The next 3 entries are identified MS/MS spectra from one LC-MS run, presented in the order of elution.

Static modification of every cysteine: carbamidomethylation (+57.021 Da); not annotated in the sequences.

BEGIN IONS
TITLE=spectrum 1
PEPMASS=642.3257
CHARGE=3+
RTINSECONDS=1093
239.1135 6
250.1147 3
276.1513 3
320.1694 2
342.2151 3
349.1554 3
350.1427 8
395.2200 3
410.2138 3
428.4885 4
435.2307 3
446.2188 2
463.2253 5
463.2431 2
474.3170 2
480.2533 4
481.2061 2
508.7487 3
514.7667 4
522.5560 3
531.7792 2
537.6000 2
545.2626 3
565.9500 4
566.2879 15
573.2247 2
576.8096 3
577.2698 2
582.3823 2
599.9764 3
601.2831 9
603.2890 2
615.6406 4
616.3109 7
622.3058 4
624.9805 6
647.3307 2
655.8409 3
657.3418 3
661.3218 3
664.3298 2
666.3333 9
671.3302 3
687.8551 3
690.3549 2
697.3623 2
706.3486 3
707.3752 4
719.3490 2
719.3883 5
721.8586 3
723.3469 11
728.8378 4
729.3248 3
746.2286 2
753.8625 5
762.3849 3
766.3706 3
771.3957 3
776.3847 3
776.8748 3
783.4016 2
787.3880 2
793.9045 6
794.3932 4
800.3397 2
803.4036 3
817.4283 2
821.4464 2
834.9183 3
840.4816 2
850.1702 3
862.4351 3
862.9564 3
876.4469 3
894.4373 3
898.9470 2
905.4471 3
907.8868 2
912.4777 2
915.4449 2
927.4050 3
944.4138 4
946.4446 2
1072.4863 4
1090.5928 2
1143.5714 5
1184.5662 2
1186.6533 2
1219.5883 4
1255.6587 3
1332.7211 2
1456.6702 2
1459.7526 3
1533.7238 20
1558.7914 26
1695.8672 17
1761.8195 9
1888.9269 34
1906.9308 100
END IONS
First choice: QTHINLQSQRPSCVEK, firm
PTMs: only the fixed ones; Formula: C79H133N27O27S; Monoisotopic mass: 1923.9585 Da; Error: -1.7 ppm
Peak assignments:
* 276.1513 = y_2+
* 666.3333 = y_11++
* 723.3469 = y_12++
* 1558.7914 = y_13+
* 1695.8672 = y_14+
* 565.9500 = y_14+++
* 898.9470 = y_15++
* 480.2533 = b_4+
* 707.3752 = b_6+
* 601.2831 = y_10-NH3++
* 657.3418 = y_11-H2O++
* 771.3957 = y_13-NH3++
* 349.1554 = b_3-H2O+
* 350.1427 = b_3-NH3+
* 463.2253 = b_4-NH3+
* 577.2698 = b_5-NH3+
* 690.3549 = b_6-NH3+
* 817.4283 = b_7-H2O+
* 905.4471 = b_8-NH3+
* 1533.7238 = b_13-NH3+
* 1761.8195 = b_15-NH3+
* 573.2247 = internal PSCVE

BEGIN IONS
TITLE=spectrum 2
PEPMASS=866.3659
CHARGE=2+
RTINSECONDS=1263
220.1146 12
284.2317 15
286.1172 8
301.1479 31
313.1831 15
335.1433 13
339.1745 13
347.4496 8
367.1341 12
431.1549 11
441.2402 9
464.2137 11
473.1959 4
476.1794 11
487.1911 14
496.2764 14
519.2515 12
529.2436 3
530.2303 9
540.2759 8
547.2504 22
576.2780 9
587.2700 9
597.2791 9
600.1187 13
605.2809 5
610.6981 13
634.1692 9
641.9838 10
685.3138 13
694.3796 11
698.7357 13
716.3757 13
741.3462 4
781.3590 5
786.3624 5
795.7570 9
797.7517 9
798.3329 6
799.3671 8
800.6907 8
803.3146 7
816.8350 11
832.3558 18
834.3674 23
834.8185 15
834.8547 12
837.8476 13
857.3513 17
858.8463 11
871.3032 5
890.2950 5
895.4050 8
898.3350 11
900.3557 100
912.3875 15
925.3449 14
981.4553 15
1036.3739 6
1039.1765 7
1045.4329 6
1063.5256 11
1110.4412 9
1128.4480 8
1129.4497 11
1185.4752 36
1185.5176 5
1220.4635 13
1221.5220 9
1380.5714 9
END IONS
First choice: VNSM(+15.99)VGPMPDESHCR, firm
PTMs: oxidation on M4; Formula: C68H110N22O25S3; Monoisotopic mass: 1730.7175 Da; Error: -0.1 ppm
Peak assignments:
* 335.1433 = y_2+
* 803.3146 = y_6+
* 900.3557 = y_7+
* 1128.4480 = y_9+
* 1185.4752 = y_10+
* 816.8350 = y_14++
* 301.1479 = b_3+
* 547.2504 = b_5+
* 832.3558 = b_8+
* 1110.4412 = y_9-H2O+
* 431.1549 = b_4-NH3+
* 529.2436 = b_5-H2O+
* 530.2303 = b_5-NH3+
* 540.2759 = b_6-CH4SO+
* 912.3875 = b_9-NH3+
* 1380.5714 = b_13-NH3+
* 857.3513 = parent-H2O++
* 286.1172 = internal GPM

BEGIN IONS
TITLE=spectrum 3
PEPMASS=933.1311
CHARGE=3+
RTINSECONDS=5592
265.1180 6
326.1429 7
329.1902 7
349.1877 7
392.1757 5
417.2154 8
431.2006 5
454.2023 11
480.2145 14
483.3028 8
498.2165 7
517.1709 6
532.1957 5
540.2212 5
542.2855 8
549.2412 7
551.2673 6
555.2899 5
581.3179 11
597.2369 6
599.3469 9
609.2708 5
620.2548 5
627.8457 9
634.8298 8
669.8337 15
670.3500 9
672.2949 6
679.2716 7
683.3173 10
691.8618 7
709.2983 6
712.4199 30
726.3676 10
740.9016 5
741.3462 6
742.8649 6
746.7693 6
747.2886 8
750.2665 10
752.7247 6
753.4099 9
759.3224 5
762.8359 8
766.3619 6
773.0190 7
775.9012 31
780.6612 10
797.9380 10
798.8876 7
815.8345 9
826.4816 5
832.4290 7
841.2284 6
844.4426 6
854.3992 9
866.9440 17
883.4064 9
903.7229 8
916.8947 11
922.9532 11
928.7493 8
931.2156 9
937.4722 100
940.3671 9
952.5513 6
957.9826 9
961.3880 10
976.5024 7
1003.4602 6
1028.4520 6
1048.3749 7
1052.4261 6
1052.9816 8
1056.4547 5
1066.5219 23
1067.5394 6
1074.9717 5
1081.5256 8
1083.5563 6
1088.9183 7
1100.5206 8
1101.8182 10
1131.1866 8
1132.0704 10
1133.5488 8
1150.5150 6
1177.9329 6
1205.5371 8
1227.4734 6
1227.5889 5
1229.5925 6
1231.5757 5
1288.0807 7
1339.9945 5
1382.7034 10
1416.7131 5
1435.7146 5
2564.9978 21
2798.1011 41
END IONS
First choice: IGDLSILNQELGESVYEPGSTFVMAK, good
PTMs: none; Formula: C124H197N29O42S; Monoisotopic mass: 2796.3892 Da; Error: -6.3 ppm
Peak assignments:
* 349.1877 = y_3+
* 937.4722 = y_9+
* 1066.5219 = y_10+
* 1229.5925 = y_11+
* 599.3469 = b_6+
* 712.4199 = b_7+
* 826.4816 = b_8+
* 1083.5563 = b_10+
* 1382.7034 = b_13+
* 766.3619 = y_7-NH3+
* 581.3179 = b_6-H2O+

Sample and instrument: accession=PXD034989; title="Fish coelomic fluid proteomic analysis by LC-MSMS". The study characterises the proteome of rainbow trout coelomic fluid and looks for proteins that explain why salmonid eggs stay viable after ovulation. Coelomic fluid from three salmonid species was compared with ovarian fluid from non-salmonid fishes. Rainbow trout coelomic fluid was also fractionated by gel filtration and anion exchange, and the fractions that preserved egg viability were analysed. The protease used was trypsin. Spectra from timsTOF Pro.